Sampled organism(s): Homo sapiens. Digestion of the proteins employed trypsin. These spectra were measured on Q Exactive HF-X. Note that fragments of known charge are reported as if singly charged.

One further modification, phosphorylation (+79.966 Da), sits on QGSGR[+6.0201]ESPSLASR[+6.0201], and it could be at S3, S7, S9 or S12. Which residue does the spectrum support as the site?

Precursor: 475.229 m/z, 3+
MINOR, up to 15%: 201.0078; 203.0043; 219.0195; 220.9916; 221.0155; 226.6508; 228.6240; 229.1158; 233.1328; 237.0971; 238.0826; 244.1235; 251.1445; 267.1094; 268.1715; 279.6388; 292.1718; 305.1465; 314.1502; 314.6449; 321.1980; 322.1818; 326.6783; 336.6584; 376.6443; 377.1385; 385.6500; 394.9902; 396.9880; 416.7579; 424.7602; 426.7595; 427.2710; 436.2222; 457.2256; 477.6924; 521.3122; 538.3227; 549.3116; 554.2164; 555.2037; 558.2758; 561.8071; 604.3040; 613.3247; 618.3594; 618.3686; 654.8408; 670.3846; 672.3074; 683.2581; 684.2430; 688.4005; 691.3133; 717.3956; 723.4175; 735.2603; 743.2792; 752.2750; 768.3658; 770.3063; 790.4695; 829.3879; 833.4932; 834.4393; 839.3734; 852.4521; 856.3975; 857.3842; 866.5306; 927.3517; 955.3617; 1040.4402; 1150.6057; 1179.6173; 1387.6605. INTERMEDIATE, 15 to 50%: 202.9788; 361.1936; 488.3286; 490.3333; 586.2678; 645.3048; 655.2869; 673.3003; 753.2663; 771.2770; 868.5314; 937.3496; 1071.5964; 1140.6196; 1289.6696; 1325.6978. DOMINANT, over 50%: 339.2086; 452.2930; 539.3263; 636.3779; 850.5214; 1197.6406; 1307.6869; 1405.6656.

Putting the modification on S3 matches y7 at 723.4175, y8 at 852.4521 and y10 at 1071.5964; putting it on S7 does not. Supporting ion data: y5 at 539.3263, y6 at 636.3779 and y10 at 1071.5964. Fit: S3, not S9. Ion evidence (y3 at 339.2086, y5 at 539.3263 and y6 at 636.3779) fits S3, not S12. The modification lies on S3, hence QGS[+79.9663]GR[+6.0201]ESPSLASR[+6.0201].

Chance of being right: 99%
Peak assignments:
- y4 2+, 226.6508
- y2-NH3, 251.1445
- y2, 268.1715
- y3-H2O, 321.1980
- y3-NH3, 322.1818
- y3, 339.2086
- b7-H2O 2+, 385.6500
- internal GR[+6.0201]ES, 436.2222
- y4, 452.2930
- b9-H2O 2+, 477.6924
- y5-H2O, 521.3122
- y5, 539.3263
- b5-H2O, 554.2164
- b5-NH3, 555.2037
- y6-H2O, 618.3686
- y6, 636.3779
- b6-H2O, 683.2581
- b6-NH3, 684.2430
- y7, 723.4175
- b7-NH3, 771.2770
- y8-H2O, 834.4393
- y8, 852.4521
- b9-NH3, 955.3617
- y10, 1071.5964
- y11-H3PO4, 1140.6196
- y12-H3PO4, 1197.6406